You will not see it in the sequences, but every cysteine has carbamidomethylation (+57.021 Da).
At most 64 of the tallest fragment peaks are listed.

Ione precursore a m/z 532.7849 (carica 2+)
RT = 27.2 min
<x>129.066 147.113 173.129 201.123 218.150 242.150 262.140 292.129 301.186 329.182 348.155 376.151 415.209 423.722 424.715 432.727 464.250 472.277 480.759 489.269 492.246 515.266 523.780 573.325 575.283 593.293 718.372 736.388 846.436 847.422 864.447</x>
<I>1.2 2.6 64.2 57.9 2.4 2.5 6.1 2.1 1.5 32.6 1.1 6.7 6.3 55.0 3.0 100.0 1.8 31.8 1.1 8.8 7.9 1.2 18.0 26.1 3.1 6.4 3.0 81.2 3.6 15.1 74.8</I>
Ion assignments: y_1 at 147.113 | a_2 at 173.129 | b_2 at 201.123 | int LQ at 242.150 | y_2 at 262.140 | int QY at 292.129 | a_3 at 301.186 | b_3 at 329.182 | y_7-H2O 2+ at 423.722 | y_7 2+ at 432.727 | a_4 at 464.250 | y_4 at 472.277 | y_8-NH3 2+ at 480.759 | y_8 2+ at 489.269 | b_4 at 492.246 | precursor-H2O 2+ at 523.780 | y_5 at 573.325 | b_5-H2O at 575.283 | b_5 at 593.293 | y_6-H2O at 718.372 | y_6 at 736.388 | y_7-H2O at 846.436 | y_7-NH3 at 847.422 | y_7 at 864.447
Assignment: SLQYTPIDK
Confidence: confident
Alternative assignments: none
PTMs: none
Elemental formula: C48H77N11O16
Precursor mass error: +0.3 ppm
Matched intensity: 97%
Cleavages seen: 7 of 8
Observed mass: 1063.555 Da
Stretches of unproven order: P6-I7

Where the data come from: Recorded for this sample: run type: standard. Fragmentation type: HCD. Source: synthetic peptides.